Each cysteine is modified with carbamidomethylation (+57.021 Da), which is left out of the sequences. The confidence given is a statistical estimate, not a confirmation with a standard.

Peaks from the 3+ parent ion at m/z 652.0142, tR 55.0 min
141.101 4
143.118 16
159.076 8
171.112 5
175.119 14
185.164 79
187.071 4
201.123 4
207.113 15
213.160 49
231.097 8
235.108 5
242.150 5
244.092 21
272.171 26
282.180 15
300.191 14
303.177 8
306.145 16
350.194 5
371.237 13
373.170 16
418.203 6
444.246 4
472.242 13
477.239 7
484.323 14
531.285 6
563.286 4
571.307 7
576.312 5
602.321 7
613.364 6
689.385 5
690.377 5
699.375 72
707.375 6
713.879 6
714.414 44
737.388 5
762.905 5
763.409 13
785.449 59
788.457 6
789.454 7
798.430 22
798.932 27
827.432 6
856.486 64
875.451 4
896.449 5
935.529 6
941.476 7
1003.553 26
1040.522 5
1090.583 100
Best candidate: SGLDVVITEVNQPALDAGR
Confidence: 99%
Theoretical neutral mass: 1953.0167 Da
Error: +2.1 ppm
Intensity explained: 26%
Backbone bonds with an ion: 12 of 18
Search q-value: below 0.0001
From protein: 3-hydroxybutyryl-CoA dehydrogenase (RAM_46290, A0A9R0P7E9)
Species: Amycolatopsis mediterranei
Observed mass: 1953.021 Da
Interpreted peaks: 175.119 y1, 303.177 y3, 418.203 y4, 531.285 y5, 602.321 y6, 699.375 y7, 350.194 y7^2, 827.432 y8, 941.476 y9, 373.170 b4, 472.242 b5, 571.307 b6, 785.449 b8, 444.246 a5, 282.180 int(PAL)
Likely interfering peptide: DAGIAVGDIDHVVLVGGSTR, charge 3, m/z 651.01; its peaks: 187.071 b2, 244.092 b3, 477.239 y5, 576.312 y6, 788.457 y8

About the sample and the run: The specimen is from Amycolatopsis mediterranei S699. Experimental condition: material: cells. Protein digestion was performed with trypsin. Tandem mass spectra were obtained on Q Exactive.